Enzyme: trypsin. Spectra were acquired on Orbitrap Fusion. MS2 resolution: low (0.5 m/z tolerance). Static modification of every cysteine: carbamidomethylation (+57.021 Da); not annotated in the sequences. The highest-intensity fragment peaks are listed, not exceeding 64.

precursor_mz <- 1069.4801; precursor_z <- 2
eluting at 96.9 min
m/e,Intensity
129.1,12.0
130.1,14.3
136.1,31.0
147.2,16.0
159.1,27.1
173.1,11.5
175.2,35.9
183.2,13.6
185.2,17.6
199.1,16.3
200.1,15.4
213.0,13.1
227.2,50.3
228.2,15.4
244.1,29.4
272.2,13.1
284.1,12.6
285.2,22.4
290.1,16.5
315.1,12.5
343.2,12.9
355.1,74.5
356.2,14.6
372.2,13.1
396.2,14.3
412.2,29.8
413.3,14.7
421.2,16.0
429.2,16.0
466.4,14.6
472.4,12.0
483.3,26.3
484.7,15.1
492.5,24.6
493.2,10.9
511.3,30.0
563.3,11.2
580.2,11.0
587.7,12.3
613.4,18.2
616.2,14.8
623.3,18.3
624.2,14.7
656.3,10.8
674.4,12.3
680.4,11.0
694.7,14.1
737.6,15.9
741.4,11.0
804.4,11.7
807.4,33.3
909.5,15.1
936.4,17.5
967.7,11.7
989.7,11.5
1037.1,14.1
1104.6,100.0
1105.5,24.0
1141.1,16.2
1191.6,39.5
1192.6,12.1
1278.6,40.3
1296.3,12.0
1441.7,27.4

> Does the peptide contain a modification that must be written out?
No modifications to list.

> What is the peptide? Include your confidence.
* DAPEQGVYSSPAEAIMAMDR	99%

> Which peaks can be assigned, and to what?
imm. Y 136.1 | a2 159.1 | y1 175.2 | y2-H2O 272.2 | b3 284.1 | y2 290.1 | y3 421.2 | b6-H2O 580.2 | y5 623.3 | b7-NH3 680.4 | y7 807.4 | y8 936.4 | y10 1104.6 | y10 M+1 1105.5 | y11 1191.6 | y11 M+1 1192.6 | y12 1278.6 | y13 1441.7

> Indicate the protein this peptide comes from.
DNA-directed RNA polymerase subunit beta' (rpoC, A0QS66), residues 605 to 624.

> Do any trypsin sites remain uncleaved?
Zero missed sites.

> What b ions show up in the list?
b3.